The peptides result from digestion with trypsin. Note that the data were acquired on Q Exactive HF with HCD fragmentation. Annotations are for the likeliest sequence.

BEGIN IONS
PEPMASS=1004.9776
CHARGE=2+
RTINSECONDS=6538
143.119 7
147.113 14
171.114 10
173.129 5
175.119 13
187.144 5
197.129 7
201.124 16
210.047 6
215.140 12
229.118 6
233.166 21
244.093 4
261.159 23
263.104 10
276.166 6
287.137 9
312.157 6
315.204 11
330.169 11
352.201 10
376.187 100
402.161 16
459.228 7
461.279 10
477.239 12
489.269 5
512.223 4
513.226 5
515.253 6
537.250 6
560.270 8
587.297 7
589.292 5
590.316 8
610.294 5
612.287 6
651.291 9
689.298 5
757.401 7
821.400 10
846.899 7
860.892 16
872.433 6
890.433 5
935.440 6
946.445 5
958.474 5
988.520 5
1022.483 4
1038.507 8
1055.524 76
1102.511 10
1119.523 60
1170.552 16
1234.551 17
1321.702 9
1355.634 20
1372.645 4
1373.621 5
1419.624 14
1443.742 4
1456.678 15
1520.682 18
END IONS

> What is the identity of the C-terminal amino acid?
Arginine (R)

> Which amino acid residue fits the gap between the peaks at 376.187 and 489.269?
Observed 113.082, residue mass 113.084, matched to leucine or isoleucine (L/I).

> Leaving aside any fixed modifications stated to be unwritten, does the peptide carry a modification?
Yes, it has oxidation on M16.

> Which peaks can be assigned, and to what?
376.187 → b3
1055.524 → y10-64
1119.523 → y10
261.159 → b2
233.166 → a2
1355.634 → y13-64
1520.682 → y14
1234.551 → y11
402.161 → internal TGQD
201.124 → internal DI-28
1170.552 → b11-18
1456.678 → y14-64
1419.624 → y13
175.119 → y1
477.239 → internal FDIT
215.140 → internal IT
330.169 → internal DIT
263.104 → internal FD
461.279 → a4
171.114 → internal GL
821.400 → y7
1102.511 → y10-17
287.137 → internal TGQ
651.291 → y5
560.270 → y10(2+)
590.316 → b5
143.119 → internal GL-28
757.401 → b7-18
197.129 → internal IT-18
229.118 → internal DI
537.250 → y4
276.166 → y2
935.440 → y8
312.157 → internal DIT-18
187.144 → internal IT-28
958.474 → y9-64
890.433 → b8
489.269 → b4
1022.483 → y9
244.093 → internal QD

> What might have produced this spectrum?
LFDITGQDPSNGLNNM(+15.99)TR [very high, 99%]

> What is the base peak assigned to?
The m/z 376.187 peak is b3, meaning the first 3 residues (LFD), charge 1+.

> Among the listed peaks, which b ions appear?
b2, b3, b4, b5 and b8.

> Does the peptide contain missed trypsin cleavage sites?
No missed cleavages.

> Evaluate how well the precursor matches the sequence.
m/z calculated: 1004.9733. Resulting error: +4.3 ppm.